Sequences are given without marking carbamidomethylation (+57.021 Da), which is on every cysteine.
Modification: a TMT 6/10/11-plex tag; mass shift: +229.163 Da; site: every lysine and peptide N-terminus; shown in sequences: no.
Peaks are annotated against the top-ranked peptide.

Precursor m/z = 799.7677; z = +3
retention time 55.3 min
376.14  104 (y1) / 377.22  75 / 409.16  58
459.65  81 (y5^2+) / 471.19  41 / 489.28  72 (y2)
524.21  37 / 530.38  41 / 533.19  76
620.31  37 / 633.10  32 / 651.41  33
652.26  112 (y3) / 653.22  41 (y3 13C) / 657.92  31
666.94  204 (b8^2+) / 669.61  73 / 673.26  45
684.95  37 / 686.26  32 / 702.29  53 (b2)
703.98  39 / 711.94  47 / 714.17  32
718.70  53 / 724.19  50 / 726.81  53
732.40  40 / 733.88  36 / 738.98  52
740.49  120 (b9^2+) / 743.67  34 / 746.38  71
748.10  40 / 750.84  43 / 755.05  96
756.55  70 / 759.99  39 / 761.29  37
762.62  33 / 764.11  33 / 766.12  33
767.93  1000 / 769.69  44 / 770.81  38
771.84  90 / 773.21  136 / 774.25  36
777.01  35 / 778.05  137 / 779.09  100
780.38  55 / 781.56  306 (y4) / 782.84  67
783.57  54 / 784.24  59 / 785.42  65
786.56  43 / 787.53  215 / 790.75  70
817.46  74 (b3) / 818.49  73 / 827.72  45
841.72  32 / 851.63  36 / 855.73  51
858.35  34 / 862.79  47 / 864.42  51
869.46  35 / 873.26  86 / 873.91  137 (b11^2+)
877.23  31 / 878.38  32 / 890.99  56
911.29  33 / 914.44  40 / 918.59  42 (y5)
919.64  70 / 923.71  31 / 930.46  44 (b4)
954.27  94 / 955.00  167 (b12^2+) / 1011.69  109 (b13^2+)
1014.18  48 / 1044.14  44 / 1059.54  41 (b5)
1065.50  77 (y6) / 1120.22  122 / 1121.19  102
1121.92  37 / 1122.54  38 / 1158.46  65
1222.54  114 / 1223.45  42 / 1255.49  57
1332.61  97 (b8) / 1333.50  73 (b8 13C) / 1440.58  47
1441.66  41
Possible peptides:
* KDDLEGTDFHEYLK: 0.99
Chemical formula: C100[13C]12H172N21[15N]3O33 | Calculated monoisotopic mass: 2396.2832 Da | Explained intensity: 26% | Backbone bonds with an ion: 10 of 13 | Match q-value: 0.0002 | Protein match: GTPase, IMAP family member 4 (GIMAP4, A0A8D0I2N2) | Measured neutral mass: 2396.281 Da

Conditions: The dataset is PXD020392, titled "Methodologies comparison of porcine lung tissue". Sample organism: Sus scrofa domesticus. The proteins underwent trypsin digestion. Precursors were fragmented using CID; instrument: Orbitrap Fusion Lumos. Fragment tolerance: 0.5 m/z.